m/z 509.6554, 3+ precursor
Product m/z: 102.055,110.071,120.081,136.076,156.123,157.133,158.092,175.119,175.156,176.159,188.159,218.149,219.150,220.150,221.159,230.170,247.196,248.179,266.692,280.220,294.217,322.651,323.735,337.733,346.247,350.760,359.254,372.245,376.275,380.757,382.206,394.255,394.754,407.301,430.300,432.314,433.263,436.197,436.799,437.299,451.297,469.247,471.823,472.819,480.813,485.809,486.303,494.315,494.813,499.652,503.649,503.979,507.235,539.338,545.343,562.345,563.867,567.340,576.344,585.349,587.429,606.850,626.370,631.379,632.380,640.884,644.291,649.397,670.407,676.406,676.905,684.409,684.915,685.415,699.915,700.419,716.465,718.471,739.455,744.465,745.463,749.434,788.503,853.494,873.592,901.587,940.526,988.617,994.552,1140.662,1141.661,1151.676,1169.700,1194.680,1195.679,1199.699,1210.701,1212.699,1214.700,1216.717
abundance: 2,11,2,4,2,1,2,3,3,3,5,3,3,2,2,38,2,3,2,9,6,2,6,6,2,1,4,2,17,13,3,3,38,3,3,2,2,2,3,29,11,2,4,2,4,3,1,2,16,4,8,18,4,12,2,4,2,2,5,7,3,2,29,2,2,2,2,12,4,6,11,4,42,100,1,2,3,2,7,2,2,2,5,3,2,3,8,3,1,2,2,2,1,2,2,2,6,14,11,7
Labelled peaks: 376.275 y1, 539.338 y2, 626.370 y3, 739.455 y4, 853.494 y5, 940.526 y6, 587.429 b1, 294.217 b1^2+, 337.733 b2^2+, 788.503 b3, 394.754 b3^2+, 901.587 b4, 451.297 b4^2+, 988.617 b5, 494.813 b5^2+, 1151.676 b6, 576.344 b6^2+, 485.809 b5-H2O^2+, 486.303 b5-NH3^2+, 567.340 b6-H2O^2+, 873.592 a4, 503.649 parent-H2O^3+, 503.979 parent-NH3^3+, 136.076 immonium Y, 230.170 tag ion
Leading candidate: (tmt)-K(tmt)SNISYK(tmt), 99%
Mods: a TMT 6/10/11-plex tag on the N-terminus, a TMT 6/10/11-plex tag on K1 and a TMT 6/10/11-plex tag on K7
Formula: C61[13C]12H122N13[15N]3O18
Calculated mass: 1525.9437 Da
Error: +0.5 ppm
Intensity explained: 37%
Bond coverage: 6 of 6
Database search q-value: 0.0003
Protein match: FACT complex subunit (A0A8V0X2U7)
Location: 173-179
Species: Gallus gallus
Neutral mass: 1525.944 Da

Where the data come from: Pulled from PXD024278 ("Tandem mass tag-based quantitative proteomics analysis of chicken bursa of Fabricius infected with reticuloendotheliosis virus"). Organism(s): Gallus gallus. Recorded for this sample: strain: specific-pathogen-free chicken; material: bursa of Fabricius; fraction: 5. Digestion was done with trypsin. Acquisition details: instrument Q Exactive Plus, fragmentation HCD.